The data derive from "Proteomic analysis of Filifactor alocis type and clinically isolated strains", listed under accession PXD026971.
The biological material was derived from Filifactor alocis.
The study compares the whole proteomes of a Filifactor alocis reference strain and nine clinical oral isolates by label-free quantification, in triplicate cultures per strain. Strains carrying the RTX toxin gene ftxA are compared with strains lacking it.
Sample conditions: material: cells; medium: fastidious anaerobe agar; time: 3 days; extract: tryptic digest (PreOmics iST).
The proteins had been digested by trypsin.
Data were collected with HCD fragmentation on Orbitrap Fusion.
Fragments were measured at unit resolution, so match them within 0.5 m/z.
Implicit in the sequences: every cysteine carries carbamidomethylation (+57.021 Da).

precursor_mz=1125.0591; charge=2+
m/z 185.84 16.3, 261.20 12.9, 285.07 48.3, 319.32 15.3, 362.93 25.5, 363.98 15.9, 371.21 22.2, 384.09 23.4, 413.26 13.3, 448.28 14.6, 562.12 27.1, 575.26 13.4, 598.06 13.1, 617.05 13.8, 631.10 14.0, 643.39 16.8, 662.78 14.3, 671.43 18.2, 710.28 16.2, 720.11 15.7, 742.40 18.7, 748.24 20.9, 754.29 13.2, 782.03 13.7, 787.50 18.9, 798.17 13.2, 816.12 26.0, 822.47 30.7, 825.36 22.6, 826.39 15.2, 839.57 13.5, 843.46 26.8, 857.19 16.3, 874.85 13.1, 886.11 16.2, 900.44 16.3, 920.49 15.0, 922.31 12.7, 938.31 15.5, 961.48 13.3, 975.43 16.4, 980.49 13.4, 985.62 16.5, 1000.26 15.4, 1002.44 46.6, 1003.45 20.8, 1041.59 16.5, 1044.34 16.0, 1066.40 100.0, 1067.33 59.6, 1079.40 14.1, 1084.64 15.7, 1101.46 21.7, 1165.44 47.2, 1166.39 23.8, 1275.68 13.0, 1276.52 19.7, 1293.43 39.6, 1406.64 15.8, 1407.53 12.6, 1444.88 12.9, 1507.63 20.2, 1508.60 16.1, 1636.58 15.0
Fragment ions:
m/z 562.12: y5
m/z 822.47: y7
m/z 1066.40: y9
m/z 1165.44: y10
m/z 1293.43: y11
m/z 1406.64: y12
m/z 1507.63: y13
m/z 754.29: y13²⁺
m/z 285.07: b3
m/z 384.09: b4
m/z 742.40: b8
m/z 843.46: b9
m/z 1276.52: y11-NH3
m/z 825.36: b9-H2O
m/z 1067.33: y9 iso1
m/z 1166.39: y10 iso1
m/z 1407.53: y12 iso1
m/z 1508.60: y13 iso1
Candidate peptides:
1) NAVVETGATIQVPM(+15.99)FINEGDK (confidence 99%)
Modifications: oxidation on M14; Elemental formula: C97H157N25O34S; Monoisotopic mass: 2248.1045 Da; Cleavages seen: 9 of 20; Source protein: Elongation factor P (efp, D6GTV0); Protein's organism: Filifactor alocis; Precursor neutral mass: 2248.104 Da; Residues whose order the peaks leave open: N1-V3, E5-A8, P13-M14, F15-I16, N17-K21